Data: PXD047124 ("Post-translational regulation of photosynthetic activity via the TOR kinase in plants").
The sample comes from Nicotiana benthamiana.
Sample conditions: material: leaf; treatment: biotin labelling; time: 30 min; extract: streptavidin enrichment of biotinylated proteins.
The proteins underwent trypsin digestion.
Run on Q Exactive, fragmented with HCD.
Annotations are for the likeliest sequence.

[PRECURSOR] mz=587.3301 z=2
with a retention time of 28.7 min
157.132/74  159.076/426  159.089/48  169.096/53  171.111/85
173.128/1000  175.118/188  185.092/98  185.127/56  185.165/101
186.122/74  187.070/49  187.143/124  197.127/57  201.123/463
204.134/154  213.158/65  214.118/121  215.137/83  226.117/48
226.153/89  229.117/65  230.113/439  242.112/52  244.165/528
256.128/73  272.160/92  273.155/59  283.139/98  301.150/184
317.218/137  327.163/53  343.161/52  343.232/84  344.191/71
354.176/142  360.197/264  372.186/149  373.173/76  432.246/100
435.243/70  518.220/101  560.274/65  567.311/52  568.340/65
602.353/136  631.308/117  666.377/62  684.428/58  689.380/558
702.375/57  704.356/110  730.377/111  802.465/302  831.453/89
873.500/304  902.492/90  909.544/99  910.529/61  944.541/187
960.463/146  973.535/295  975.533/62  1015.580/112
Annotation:
244.165 y2+ +PK
343.232 y3+ +V
684.428 y6+ +DLL
902.492 y8+ +AM(+15.99)
973.535 y9+ +A
201.123 b2+ +TV
272.160 b3+ +A
226.153 y2-H2O+
173.128 a2+
Call: TVAAM(+15.99)DLLVPK - near certain
Mods: oxidation on M5 | Molecular formula: C52H92N12O16S | Monoisotopic mass: 1172.6475 Da | Precursor error: -1.6 ppm | Share of listed intensity explained: 28% | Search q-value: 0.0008 | Observed mass: 1172.646 Da